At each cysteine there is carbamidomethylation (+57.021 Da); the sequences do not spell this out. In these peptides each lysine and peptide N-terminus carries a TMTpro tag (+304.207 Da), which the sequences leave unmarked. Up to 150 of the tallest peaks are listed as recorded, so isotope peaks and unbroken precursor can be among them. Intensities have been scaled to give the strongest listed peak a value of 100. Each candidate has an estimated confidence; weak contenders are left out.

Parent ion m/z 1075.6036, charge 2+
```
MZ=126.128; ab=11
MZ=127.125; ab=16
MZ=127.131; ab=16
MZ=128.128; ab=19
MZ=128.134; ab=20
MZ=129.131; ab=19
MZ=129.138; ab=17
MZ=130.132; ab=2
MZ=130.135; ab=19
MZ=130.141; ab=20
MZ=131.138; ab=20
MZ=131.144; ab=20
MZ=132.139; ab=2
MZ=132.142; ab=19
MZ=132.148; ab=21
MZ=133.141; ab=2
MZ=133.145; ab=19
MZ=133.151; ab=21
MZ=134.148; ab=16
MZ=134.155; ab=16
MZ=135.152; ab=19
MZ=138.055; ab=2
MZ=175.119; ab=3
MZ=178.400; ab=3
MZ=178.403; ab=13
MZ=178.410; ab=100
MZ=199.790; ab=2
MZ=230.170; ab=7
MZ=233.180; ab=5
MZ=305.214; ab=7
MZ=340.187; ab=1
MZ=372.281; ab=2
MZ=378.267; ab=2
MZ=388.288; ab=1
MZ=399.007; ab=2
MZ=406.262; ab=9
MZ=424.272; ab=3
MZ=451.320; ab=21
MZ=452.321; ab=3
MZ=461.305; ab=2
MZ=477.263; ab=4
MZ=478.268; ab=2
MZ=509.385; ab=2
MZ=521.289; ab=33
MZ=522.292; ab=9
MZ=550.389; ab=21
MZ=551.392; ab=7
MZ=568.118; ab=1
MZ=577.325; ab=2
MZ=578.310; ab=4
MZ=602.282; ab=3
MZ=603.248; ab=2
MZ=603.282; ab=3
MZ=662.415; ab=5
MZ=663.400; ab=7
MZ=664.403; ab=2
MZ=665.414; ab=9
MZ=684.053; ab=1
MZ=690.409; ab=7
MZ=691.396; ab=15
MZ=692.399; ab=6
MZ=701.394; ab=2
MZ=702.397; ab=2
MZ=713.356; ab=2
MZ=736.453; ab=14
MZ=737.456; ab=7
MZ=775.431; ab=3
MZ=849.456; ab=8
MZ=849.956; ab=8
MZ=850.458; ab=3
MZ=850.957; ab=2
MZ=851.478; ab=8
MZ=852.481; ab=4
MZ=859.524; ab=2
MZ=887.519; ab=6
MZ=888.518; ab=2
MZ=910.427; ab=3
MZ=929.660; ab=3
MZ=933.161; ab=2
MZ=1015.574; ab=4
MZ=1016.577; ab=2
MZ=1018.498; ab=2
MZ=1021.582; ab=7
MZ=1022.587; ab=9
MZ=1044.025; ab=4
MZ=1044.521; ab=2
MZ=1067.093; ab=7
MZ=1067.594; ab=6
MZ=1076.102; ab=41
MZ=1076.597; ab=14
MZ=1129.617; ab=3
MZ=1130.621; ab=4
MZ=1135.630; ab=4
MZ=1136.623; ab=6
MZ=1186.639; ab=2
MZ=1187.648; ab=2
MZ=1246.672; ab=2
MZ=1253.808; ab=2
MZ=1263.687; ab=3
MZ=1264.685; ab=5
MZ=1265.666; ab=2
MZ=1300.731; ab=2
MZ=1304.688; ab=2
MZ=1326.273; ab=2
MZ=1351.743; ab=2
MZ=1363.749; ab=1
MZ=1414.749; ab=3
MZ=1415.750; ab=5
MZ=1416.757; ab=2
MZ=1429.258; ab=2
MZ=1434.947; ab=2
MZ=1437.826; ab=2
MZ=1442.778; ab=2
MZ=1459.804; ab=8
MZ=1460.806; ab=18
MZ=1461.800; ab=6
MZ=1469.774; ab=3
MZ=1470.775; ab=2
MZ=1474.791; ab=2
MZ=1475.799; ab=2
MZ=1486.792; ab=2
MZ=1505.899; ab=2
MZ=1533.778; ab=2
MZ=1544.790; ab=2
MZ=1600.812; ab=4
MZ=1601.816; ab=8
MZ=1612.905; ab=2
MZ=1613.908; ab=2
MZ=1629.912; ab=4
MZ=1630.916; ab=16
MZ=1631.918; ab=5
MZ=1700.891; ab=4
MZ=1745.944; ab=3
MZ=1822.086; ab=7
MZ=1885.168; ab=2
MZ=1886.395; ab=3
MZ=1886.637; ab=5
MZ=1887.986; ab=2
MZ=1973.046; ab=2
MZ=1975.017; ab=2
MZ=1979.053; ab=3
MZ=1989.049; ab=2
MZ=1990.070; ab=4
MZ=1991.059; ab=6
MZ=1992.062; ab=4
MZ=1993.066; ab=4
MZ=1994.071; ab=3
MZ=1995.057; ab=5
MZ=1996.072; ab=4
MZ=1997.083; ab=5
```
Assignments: 451.320 = y1 | 550.389 = y2 | 665.414 = y3 | 736.453 = y4 | 851.478 = y5 | 1021.582 = y7 | 1135.630 = y8 | 1263.687 = y9 | 1459.804 = y11 | 1629.912 = y13 | 406.262 = b1 | 521.289 = b2 | 578.310 = b3 | 691.396 = b4 | 887.519 = b6 | 1015.574 = b7 | 1129.617 = b8 | 1186.639 = b9 | 1414.749 = b11 | 1600.812 = b13 | 1442.778 = y11-NH3 | 378.267 = a1 | 663.400 = a4 | 859.524 = a6 | 1067.093 = parent-NH3 2+ | 305.214 = tag ion | 126.128 = tag reporter | 127.125 = tag reporter | 127.131 = tag reporter | 128.128 = tag reporter | 128.134 = tag reporter | 129.131 = tag reporter | 129.138 = tag reporter | 130.132 = tag reporter | 130.135 = tag reporter | 130.141 = tag reporter | 131.138 = tag reporter | 131.144 = tag reporter | 132.139 = tag reporter | 132.142 = tag reporter | 132.148 = tag reporter | 133.141 = tag reporter | 133.145 = tag reporter | 133.151 = tag reporter | 134.148 = tag reporter | 134.155 = tag reporter | 135.152 = tag reporter | 452.321 = y1 iso1 | 522.292 = b2 iso1 | 551.392 = y2 iso1 | 664.403 = a4 iso1 | 692.399 = b4 iso1 | 737.456 = y4 iso1 | 852.481 = y5 iso1 | 888.518 = b6 iso1 | 1016.577 = b7 iso1 | 1067.594 = parent-NH3 2+ iso1 | 1130.621 = b8 iso1 | 1187.648 = b9 iso1 | 1601.816 = b13 iso1
Hits:
- TN[Deamidated]GLPVQNGIDADVK (prob. 99%)
Formula: C81[13C]14H158N20[15N]4O31
Bonds covered: 13 of 14
Protein match: Pumilio homolog 1 (PUM1, Q14671)
Residues: 279-293
Species: Homo sapiens
Residues the ladder does not order: P5-V6

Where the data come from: Source organism: Homo sapiens. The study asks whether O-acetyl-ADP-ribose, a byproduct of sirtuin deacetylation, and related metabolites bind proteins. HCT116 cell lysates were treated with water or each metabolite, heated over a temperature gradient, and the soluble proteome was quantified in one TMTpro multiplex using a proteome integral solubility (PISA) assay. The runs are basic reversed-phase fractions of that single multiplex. Recorded for this sample: strain: HCT116; material: cell lysate; extract: soluble fraction after 48-58 °C heat gradient; multiplexed treatments: water control, O-acetyl-ADP-ribose, ADP-ribose, nicotinamide, NAD, AMP (1 mM each). The protease used was trypsin. Instrument: Orbitrap Fusion Lumos; fragmentation: HCD.